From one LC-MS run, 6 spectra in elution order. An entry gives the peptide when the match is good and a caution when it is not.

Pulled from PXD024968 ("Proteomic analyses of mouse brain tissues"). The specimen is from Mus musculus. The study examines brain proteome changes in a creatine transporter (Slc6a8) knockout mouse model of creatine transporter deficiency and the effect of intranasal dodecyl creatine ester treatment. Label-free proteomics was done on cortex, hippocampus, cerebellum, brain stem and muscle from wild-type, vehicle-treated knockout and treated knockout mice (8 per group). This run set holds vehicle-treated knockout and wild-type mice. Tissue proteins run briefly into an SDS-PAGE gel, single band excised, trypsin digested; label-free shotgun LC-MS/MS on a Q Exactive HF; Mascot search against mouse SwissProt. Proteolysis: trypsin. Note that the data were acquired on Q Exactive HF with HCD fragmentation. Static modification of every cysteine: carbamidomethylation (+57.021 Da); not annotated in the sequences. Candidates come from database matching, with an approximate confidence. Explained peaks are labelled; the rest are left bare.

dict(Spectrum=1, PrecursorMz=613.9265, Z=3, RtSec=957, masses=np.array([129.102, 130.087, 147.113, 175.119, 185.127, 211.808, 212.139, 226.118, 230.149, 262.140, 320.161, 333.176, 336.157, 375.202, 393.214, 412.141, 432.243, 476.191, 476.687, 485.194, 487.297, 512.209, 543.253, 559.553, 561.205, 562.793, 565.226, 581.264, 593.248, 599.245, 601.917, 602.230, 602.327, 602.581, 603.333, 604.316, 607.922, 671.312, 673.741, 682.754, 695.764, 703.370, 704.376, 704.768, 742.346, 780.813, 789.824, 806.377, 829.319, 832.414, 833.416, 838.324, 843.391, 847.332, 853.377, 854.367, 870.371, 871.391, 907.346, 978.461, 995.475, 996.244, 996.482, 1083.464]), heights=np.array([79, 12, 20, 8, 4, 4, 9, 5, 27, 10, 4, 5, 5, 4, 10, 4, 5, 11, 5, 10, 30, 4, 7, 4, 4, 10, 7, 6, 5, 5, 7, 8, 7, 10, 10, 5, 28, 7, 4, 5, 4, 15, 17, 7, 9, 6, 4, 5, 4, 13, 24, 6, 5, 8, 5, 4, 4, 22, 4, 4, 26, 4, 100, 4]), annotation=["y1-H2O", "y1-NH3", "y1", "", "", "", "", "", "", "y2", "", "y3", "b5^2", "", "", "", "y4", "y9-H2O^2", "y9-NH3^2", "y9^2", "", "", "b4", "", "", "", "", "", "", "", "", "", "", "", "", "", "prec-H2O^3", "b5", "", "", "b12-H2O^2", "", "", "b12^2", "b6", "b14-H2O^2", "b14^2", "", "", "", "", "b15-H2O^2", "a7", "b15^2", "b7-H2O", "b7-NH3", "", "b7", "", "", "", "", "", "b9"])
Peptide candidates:
  QREEQAEPDGTEVADK with a calcium ion in place of two protons (+37.947 Da); the site is not settled (90%)

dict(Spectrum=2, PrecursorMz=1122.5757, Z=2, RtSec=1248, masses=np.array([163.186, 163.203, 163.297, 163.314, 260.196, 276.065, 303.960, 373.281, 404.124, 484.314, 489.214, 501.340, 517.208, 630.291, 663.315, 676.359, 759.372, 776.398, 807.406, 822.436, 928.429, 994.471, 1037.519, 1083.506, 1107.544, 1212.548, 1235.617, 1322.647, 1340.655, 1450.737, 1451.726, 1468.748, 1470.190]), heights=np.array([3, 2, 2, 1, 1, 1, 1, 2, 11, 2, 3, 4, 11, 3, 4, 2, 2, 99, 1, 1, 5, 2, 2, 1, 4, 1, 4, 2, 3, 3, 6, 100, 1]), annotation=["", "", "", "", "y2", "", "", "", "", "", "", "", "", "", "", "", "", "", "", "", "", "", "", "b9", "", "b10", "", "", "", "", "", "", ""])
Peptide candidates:
  DQLPSWIDQERSWAVATLK selected as M+1 (50%)

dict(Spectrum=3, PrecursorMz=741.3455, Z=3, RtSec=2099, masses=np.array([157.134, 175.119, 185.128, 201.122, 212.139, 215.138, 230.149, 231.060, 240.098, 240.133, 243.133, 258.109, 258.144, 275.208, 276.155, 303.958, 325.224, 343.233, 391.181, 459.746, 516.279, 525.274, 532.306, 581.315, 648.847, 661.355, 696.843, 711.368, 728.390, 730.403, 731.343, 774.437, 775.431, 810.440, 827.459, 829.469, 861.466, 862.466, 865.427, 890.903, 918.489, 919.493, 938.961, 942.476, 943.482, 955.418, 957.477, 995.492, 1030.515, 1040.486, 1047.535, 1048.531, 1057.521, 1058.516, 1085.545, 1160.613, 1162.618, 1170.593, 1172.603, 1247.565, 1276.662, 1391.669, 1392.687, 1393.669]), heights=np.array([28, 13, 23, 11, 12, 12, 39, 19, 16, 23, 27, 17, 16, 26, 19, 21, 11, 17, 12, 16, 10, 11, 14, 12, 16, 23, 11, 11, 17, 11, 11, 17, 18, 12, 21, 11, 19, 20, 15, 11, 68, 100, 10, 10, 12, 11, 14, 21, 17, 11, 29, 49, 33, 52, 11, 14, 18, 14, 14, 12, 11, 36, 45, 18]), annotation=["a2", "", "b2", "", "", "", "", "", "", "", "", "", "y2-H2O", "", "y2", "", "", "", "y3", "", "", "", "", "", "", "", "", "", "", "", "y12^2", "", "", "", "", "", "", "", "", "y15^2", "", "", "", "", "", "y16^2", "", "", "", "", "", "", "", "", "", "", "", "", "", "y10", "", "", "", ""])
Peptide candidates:
  LAQESTMDVEN(+0.98)DKQQLDEK (40%)
  LAQESTMDVENDKQ(+0.98)QLDEK (25%)
  LAQESTMDVENDKQQ(+0.98)LDEK (20%)

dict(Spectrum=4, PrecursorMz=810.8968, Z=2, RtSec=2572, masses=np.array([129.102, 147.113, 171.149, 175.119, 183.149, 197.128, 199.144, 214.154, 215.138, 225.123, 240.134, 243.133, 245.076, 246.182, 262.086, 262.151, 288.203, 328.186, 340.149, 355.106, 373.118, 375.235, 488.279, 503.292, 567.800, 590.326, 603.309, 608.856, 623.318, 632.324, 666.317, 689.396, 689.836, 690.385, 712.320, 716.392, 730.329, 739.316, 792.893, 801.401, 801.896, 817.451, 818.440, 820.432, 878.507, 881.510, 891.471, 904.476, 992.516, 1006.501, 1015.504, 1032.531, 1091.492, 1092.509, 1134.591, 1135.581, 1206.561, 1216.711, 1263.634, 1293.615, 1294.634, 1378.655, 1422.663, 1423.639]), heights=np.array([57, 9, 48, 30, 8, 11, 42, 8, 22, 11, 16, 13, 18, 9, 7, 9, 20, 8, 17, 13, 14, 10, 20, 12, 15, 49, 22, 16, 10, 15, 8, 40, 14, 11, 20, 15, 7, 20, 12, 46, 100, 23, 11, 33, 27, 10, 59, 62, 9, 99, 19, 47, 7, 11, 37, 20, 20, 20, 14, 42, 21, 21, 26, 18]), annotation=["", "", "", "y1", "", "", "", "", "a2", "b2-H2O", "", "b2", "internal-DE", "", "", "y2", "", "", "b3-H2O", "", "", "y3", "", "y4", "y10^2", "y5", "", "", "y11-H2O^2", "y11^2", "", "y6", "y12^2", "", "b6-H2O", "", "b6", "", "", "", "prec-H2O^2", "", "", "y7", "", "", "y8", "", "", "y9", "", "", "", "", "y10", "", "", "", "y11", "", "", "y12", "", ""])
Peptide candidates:
  Q(+0.98)LDEKDAMVSQLSR (99%)

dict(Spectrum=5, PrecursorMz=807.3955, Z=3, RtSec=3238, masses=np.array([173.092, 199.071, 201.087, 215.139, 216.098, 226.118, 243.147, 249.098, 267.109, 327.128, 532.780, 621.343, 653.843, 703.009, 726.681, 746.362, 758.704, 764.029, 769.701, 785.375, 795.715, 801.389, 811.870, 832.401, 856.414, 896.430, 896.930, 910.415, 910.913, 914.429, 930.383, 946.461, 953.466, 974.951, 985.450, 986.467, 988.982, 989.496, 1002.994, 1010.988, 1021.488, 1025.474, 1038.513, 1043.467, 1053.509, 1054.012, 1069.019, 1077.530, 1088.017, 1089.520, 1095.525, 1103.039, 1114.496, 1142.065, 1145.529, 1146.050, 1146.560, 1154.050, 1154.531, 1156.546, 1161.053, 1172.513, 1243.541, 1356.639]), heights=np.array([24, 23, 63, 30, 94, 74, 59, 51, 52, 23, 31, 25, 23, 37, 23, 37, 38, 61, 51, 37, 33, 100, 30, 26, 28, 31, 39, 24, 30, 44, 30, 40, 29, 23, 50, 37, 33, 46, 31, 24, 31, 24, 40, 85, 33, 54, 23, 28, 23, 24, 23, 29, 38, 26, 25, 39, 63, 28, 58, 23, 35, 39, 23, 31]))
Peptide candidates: no reliable match

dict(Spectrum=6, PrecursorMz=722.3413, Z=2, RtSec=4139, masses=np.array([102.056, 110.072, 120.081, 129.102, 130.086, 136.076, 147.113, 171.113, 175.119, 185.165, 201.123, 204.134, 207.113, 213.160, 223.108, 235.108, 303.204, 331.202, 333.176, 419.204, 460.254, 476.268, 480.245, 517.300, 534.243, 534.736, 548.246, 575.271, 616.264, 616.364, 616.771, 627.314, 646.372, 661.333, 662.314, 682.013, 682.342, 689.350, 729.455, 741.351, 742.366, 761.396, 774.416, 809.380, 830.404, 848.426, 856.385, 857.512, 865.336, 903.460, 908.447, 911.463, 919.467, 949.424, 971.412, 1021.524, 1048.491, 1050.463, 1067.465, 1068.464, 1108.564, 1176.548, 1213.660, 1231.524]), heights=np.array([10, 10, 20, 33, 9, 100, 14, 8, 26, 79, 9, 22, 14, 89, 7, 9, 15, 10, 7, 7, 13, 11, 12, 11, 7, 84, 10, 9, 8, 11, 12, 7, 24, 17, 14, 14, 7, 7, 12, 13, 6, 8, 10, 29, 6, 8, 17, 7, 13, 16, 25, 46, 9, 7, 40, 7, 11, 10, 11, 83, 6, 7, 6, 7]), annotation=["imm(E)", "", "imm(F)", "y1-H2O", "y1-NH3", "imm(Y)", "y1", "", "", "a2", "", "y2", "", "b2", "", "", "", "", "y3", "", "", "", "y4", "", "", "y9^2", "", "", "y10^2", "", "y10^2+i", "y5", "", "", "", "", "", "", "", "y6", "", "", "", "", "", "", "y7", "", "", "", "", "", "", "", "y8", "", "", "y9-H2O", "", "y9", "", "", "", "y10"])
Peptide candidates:
  VLYPN(+0.98)DNFFEGK (99%)